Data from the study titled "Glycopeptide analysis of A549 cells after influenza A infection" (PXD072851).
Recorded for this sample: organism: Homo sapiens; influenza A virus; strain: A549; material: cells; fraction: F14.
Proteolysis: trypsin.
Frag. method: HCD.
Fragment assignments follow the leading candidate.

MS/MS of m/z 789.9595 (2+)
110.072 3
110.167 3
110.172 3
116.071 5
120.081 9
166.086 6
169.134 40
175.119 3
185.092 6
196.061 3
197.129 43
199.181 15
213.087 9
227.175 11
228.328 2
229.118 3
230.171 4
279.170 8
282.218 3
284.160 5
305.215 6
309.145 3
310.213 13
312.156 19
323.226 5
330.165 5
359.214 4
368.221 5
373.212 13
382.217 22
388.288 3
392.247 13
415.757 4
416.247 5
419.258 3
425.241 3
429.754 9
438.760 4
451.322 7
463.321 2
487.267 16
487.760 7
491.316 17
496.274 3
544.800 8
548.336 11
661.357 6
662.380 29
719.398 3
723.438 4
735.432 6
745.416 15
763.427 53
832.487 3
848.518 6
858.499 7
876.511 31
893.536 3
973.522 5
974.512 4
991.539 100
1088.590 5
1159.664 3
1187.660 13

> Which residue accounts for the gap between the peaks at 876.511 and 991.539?
The peaks are 115.028 apart, matching aspartate (D) with residue mass 115.027.

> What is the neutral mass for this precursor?
Using (m/z − 1.00728) × 2, the mass is 1577.904 Da.

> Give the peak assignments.
166.086  y1 +F
279.170  y2 +L
392.247  b1 +[+304.2071]-S
491.316  b2 +V
548.336  b3 +G
662.380  b4 +N
763.427  b5 +T
876.511  b6 +I
991.539  b7 +D
1088.590  b8 +P
1187.660  b9 +V
745.416  b5-H2O
858.499  b6-H2O
973.522  b7-H2O
974.512  b7-NH3
463.321  a2
735.432  a5
848.518  a6
1159.664  a9
169.134  internal-PV-CO
185.092  internal-DP-CO
197.129  internal-PV
199.181  internal-IL-CO
213.087  internal-DP
227.175  internal-IL
229.118  internal-ID
310.213  internal-PVI
312.156  internal-DPV
330.165  internal-TID
425.241  internal-IDPV
120.081  imm F
305.215  tag ion

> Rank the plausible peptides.
1. [+304.2071]-SVGNTIDPVILF (near certain, 99%)

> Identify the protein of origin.
Microtubule-associated protein 1B (MAP1B, P46821, Homo sapiens), residues 401 to 412.

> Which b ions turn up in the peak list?
b1, b2, b3, b4, b5, b6, b7, b8 and b9.

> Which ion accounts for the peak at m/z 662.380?
The m/z 662.380 peak is b4, meaning the first 4 residues (SVGN), charge 1+.